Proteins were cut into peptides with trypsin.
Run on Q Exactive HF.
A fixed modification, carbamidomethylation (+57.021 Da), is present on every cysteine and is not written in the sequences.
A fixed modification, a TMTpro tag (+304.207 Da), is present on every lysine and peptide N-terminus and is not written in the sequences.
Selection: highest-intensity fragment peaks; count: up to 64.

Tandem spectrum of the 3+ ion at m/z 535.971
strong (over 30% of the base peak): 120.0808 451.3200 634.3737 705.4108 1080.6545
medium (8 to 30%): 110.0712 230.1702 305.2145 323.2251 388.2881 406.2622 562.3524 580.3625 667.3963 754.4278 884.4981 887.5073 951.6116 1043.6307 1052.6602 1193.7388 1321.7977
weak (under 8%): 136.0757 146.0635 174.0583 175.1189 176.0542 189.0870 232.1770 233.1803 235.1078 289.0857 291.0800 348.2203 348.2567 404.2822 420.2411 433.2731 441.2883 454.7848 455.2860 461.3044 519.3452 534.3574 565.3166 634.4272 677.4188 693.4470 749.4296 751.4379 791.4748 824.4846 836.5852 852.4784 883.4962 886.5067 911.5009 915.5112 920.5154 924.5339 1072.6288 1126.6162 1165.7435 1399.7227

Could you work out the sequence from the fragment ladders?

The precursor sits at m/z 535.971 with charge 3+, so the neutral mass is 1604.891 Da.

In the y series, reading runs from the C-terminus and begins at water plus a proton (19.018):
y1 451.3200: +432.3022 = K(+304.21)
y2 580.3625: +129.0425 = E
y3 667.3963: +87.0338 = S
y4 754.4278: +87.0315 = S
Intact peptide (MH+) less the final y ion: 851.47 = a stretch that the mass alone does not identify

b series, N-terminal residue first, counted from a proton (1.007):
b1 406.2622: +405.2549 = T with the terminal +304.21
b2 519.3452: +113.0830 = L/I
b3 634.3737: +115.0285 = D
b4 705.4108: +71.0371 = A
b5 852.4784: +147.0676 = F

The peptide in the match is TLDAFSSEK, at 1604.891 Da by calculation. The steps do not tell L from I, so the letters chosen there are not shown by the ladders.

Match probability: 99%
Labelled peaks: 120.0808 = F immonium | 235.1078 = internal FS | 305.2145 = cleaved tag | 406.2622 = b1 | 451.3200 = y1 | 519.3452 = b2 | 562.3524 = y2-H2O | 580.3625 = y2 | 634.3737 = b3 | 667.3963 = y3 | 677.4188 = a4 | 705.4108 = b4 | 754.4278 = y4 | 824.4846 = a5 | 852.4784 = b5